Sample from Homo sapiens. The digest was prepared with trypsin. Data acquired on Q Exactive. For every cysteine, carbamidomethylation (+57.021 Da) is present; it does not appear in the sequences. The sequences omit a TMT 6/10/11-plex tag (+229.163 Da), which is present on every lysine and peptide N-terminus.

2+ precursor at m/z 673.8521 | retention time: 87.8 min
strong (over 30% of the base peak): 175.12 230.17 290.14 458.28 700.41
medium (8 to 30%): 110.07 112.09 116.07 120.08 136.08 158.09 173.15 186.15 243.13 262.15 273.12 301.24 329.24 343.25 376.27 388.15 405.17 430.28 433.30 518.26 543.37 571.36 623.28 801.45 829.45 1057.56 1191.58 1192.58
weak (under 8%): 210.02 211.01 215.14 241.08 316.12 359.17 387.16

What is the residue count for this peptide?
Residue count: 9.

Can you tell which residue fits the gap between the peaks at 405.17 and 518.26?
A residue mass of 113.08, that of leucine or isoleucine (L/I), matches the observed gap of 113.09.

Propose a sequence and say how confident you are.
  VELQ(deam)ELN(deam)DR (almost certain, 99%)

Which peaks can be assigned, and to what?
- y1, 175.12
- y2, 290.14
- y3, 405.17
- y4, 518.26
- b1, 329.24
- b2, 458.28
- b3, 571.36
- b4, 700.41
- b5, 829.45
- b7, 1057.56
- y1-17, 158.09
- y2-17, 273.12
- y3-18, 387.16
- y3-17, 388.15
- a1, 301.24
- a2, 430.28
- a3, 543.37
- a5, 801.45
- int EL-28, 215.14
- int EL, 243.13
- Imm-R-17, 112.09
- cleaved tag, 230.17

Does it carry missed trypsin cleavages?
It has none.